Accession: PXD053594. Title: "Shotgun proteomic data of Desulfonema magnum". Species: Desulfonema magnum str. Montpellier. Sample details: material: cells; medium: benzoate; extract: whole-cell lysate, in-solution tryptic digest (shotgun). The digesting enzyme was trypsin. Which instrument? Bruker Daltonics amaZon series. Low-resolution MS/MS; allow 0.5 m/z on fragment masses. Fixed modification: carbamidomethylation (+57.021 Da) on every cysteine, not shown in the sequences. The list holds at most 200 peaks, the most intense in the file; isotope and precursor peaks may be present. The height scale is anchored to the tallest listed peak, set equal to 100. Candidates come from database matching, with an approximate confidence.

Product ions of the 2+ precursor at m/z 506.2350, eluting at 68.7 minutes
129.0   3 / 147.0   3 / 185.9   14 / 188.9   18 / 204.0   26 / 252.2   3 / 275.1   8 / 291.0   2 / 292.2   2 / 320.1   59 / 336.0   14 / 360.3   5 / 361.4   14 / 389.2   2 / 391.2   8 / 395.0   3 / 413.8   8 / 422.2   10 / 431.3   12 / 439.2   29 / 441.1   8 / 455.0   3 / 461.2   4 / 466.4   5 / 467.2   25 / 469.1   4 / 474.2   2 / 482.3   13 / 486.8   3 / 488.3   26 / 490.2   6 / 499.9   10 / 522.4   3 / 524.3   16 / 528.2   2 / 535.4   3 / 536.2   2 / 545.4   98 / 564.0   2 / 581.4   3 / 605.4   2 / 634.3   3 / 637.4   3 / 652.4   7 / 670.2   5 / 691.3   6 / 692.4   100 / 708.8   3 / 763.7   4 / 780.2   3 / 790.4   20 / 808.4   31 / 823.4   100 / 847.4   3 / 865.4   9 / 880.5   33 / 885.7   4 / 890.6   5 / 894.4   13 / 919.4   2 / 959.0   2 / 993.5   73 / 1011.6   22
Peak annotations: y1 147.0 | y2 204.0 | b3 320.1 | y4 360.3 | y5 431.3 | a4 439.2 | y10²⁺ 441.1 | b4 467.2 | y6 488.3 | b5 524.3 | y7-NH3 528.2 | y7 545.4 | b7-H2O 634.3 | b8-H2O 691.3 | y8 692.4 | b9-H2O 790.4 | b9 808.4 | y9 823.4 | b10-H2O 847.4 | b10 865.4 | y10 880.5
First choice: MGMFGGAGVGK
ID confidence: confident, 99%
Molecular formula: C43H70N12O12S2 | Calculated mass: 1010.4678 Da | Organism: Desulfonema magnum | Measured neutral mass: 1010.455 Da | Residues the ladder does not order: G8-V9